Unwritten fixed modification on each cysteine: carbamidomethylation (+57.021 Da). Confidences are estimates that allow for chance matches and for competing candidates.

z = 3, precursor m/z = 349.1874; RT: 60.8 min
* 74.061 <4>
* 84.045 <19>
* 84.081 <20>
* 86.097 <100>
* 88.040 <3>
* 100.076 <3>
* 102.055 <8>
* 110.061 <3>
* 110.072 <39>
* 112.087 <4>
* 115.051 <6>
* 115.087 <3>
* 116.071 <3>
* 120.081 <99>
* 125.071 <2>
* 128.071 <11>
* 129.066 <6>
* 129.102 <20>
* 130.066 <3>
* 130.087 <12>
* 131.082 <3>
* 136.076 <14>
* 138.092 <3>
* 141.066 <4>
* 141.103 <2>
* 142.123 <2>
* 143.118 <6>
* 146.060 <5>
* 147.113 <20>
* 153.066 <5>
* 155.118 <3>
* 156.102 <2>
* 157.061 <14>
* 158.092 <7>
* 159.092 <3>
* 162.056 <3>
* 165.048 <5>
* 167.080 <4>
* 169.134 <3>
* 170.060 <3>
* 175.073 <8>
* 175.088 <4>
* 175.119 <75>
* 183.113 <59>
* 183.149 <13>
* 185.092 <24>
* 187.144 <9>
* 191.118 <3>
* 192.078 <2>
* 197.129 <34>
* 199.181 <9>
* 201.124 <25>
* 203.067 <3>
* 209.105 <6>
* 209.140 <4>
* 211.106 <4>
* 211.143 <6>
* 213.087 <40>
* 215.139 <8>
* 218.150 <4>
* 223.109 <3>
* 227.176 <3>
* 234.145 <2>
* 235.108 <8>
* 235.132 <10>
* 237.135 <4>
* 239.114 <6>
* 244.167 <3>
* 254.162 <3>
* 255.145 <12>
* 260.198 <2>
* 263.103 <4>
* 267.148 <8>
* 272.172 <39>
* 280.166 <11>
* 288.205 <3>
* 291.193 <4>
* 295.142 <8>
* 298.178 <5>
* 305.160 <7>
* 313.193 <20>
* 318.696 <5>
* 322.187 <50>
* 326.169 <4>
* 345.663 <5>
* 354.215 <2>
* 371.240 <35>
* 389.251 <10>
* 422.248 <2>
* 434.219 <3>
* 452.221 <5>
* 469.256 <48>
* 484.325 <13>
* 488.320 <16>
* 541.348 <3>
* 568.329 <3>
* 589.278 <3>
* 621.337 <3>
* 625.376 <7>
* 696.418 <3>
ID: SDFAHVTLR (99%)
Formula: C46H72N14O14
Calculated mass: 1044.5352 Da
Precursor error: +4.9 ppm
Intensity explained: 36%
Bond coverage: 7 of 8
Observed mass: 1044.540 Da
Order taken from the database: S1-D2
Assignments: 86.10 [imm(L/I)], 120.08 [imm(F)], 175.12 [y1], 110.07 [imm(H)], 371.24 [y3-H2O], 313.19 [y5^2+], 488.32 [y4], 389.25 [y3], 175.07 [a2], 158.09 [y1-NH3], 625.38 [y5], 74.06 [imm(T)], 112.09 [imm(R-NH3)], 203.07 [b2], 696.42 [y6], 88.04 [imm(D)], 288.21 [y2], 422.25 [y7^2+]

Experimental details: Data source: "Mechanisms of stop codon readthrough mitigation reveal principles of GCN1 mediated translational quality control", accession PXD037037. The study's record names Caenorhabditis elegans and Homo sapiens. Protein cleavage by trypsin. For these measurements the instrument was Q Exactive HF and fragmentation was done by HCD.